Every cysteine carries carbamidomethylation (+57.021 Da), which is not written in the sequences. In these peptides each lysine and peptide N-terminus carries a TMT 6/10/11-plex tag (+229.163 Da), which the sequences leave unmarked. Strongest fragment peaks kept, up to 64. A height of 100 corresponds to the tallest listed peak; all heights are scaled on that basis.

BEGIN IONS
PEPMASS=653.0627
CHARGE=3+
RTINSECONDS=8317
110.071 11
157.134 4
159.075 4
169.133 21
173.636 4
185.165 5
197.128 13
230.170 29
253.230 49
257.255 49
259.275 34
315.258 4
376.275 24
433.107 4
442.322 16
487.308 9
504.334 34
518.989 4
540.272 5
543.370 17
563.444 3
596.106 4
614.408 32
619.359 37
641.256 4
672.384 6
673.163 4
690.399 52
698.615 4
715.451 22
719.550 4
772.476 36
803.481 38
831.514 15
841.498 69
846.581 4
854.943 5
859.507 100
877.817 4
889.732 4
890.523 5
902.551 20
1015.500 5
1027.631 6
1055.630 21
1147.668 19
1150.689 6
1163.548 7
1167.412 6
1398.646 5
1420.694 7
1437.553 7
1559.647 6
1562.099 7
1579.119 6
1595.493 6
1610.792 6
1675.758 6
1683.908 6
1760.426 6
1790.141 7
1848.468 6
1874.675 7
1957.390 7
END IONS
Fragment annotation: 859.507 [b7] | 841.498 [b7-H2O] | 690.399 [y4] | 803.481 [y5] | 619.359 [y3] | 772.476 [b6] | 504.334 [y2] | 614.408 [b4] | 230.170 [tag ion] | 376.275 [y1] | 715.451 [b5] | 1055.630 [b9] | 169.133 [int(PV-CO)] | 902.551 [y6] | 543.370 [b3] | 442.322 [b2] | 831.514 [a7] | 197.128 [int(PV)] | 487.308 [y2-NH3] | 672.384 [y11++] | 1027.631 [a9] | 159.075 [int(TG)] | 315.258 [a1]
Interpretation: LVTATGSPVVLADQK
Confidence: high, 99%
Modified residues: only the fixed ones; Precursor mass error: +0.1 ppm; Explained intensity: 64%; Protein's organism: Mytilus galloprovincialis; Precursor neutral mass: 1956.166 Da; Residues whose order the peaks leave open: L1-V2, P8-V9

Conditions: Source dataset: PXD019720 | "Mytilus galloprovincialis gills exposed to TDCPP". The sample analysed here came from Mytilus galloprovincialis. Sample conditions: run type: fraction series; material: gills; mixed conditions: control, solvent control (acetone) and TDCPP 10 µg/L at 7 and 28 days; extract: high pH reversed-phase peptide fraction; fraction: fraction 6. Protein cleavage by trypsin. The data come from LTQ Orbitrap Elite.